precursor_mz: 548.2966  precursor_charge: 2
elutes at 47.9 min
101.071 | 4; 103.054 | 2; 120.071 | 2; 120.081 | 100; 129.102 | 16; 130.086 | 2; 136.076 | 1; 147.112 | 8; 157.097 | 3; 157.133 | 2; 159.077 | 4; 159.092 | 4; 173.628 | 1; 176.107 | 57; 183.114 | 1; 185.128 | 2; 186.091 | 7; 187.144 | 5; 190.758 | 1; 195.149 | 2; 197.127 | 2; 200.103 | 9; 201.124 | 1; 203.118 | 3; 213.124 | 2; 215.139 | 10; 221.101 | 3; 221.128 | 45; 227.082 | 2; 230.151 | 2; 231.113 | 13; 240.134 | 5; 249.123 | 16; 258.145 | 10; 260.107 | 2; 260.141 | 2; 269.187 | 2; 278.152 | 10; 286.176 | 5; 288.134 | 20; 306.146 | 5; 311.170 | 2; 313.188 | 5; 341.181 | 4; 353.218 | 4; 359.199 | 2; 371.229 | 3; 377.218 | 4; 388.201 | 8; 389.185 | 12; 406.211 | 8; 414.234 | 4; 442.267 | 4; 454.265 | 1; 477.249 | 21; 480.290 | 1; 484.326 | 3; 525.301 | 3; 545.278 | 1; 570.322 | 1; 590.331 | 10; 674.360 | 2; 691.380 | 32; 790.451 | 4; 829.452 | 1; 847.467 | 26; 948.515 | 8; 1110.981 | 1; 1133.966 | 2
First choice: FTGVTLAQMK
Confidence in the match: 99%
Molecular formula: C49H82N12O14S; Explained intensity: 78%; Neutral mass: 1094.579 Da
Annotation:
immonium F 120.081
a2 221.128
y6 691.380
y8 847.467
y4 477.249
b3-H2O 288.134
b2 249.123
y1-H2O 129.102
b2-H2O 231.113
y3-NH3 389.185
TL internal 215.139
y2 278.152
TGV internal 258.145
y5 590.331
AQ internal 200.103
y3-H2O 388.201
y1 147.112
y9 948.515
y3 406.211
TL-CO internal 187.144
b3 306.146
TGV-H2O internal 240.134
TLA internal 286.176
LAQ internal 313.188
immonium Q 101.071
y7 790.451
TG internal 159.077
TLAQ internal 414.234
GV internal 157.097
GVTL internal 371.229
y1-NH3 130.086
QM internal 260.107
TL-H2O internal 197.127
LA-CO internal 157.133
LA internal 185.128
y2-H2O 260.141
y8-H2O 829.452
VT internal 201.124
VT-H2O internal 183.114

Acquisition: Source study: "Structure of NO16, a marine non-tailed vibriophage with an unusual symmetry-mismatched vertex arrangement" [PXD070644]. Organisms in this study: Vibrio anguillarum and Elsinorevirus NO16. The sample: strain: NO16; material: purified virions; extract: S-Trap trypsin digestion; genome: MH730557. The protease used was trypsin. MS instrument: Orbitrap Exploris 240 | fragmentation: HCD.